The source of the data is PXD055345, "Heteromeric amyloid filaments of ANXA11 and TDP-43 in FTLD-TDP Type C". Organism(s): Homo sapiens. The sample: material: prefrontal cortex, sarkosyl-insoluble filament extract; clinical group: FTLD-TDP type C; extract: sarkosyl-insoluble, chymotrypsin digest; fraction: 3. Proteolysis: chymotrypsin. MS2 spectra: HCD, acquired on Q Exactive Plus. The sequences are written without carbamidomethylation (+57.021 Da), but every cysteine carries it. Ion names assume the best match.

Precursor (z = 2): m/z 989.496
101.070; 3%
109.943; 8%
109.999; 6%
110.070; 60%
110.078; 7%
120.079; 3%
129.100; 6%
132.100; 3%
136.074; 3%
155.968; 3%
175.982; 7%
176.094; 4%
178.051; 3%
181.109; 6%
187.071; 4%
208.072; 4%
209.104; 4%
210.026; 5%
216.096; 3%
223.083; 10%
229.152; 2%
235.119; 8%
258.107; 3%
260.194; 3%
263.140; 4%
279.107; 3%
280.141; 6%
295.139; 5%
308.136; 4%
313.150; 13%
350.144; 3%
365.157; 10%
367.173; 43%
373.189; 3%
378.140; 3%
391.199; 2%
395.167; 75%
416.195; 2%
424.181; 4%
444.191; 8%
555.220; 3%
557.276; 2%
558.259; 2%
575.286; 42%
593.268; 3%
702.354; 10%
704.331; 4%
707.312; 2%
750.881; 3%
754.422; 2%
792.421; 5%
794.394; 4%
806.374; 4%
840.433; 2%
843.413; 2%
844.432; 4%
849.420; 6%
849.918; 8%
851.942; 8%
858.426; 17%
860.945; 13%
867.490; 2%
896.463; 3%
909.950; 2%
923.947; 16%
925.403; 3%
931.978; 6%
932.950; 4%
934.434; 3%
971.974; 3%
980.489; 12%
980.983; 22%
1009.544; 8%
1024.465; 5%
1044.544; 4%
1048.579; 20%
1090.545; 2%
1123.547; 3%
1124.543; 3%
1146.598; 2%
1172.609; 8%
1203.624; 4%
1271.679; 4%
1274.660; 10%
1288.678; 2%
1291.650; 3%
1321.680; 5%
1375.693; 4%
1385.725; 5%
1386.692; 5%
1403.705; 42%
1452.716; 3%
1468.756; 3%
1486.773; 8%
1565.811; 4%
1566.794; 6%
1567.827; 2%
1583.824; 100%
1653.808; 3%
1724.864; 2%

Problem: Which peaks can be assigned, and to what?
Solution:
| m/z | ion |
|---|---|
| 132.100 | y1 |
| 263.140 | y2 |
| 391.199 | y3 |
| 575.286 | y5 |
| 704.331 | y6 |
| 1044.544 | y9 |
| 1172.609 | y10 |
| 1271.679 | y11 |
| 1385.725 | y12 |
| 1486.773 | y13 |
| 1583.824 | y14 |
| 792.421 | y14^2+ |
| 860.945 | y15^2+ |
| 896.463 | y16^2+ |
| 931.978 | y17^2+ |
| 187.071 | b2 |
| 258.107 | b3 |
| 395.167 | b4 |
| 593.268 | b6 |
| 707.312 | b7 |
| 806.374 | b8 |
| 934.434 | b9 |
| 1090.545 | b10 |
| 1203.624 | b11 |
| 1274.660 | b12 |
| 1403.705 | b13 |
| 702.354 | b13^2+ |
| 750.881 | b14^2+ |
| 794.394 | b15^2+ |
| 858.426 | b16^2+ |
| 923.947 | b17^2+ |
| 373.189 | y3-H2O |
| 557.276 | y5-H2O |
| 558.259 | y5-NH3 |
| 1468.756 | y13-H2O |
| 1565.811 | y14-H2O |
| 1566.794 | y14-NH3 |
| 851.942 | y15-H2O^2+ |
| 1386.692 | b13-NH3 |
| 849.420 | b16-H2O^2+ |
| 849.918 | b16-NH3^2+ |
| 367.173 | a4 |
| 980.489 | p-H2O^2+ |
| 980.983 | p-NH3^2+ |
| 181.109 | internal-AH-CO |
| 209.104 | internal-AH |
| 216.096 | internal-TN |
| 235.119 | internal-HP |
| 280.141 | internal-AAH |
| 295.139 | internal-PTN-H2O |
| 313.150 | internal-PTN |
| 444.191 | internal-PSQM |
| 101.070 | imm(Q) |
| 110.070 | imm(H) |

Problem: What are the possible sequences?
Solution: DAAHPTNVQRLAEPSQML
Reliability: 99%

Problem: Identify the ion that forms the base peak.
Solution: Assignment for m/z 1583.824: y14, i.e. the last 14 residues (PTNVQRLAEPSQML), charge 1+.

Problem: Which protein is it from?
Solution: Catenin beta-1 (CTNNB1, P35222), residues 115 to 132.

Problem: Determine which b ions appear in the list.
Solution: b2, b3, b4, b6, b7, b8, b9, b10, b11, b12, b13, b14, b15, b16 and b17.

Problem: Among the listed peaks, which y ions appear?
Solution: y1, y2, y3, y5, y6, y9, y10, y11, y12, y13, y14, y15, y16 and y17.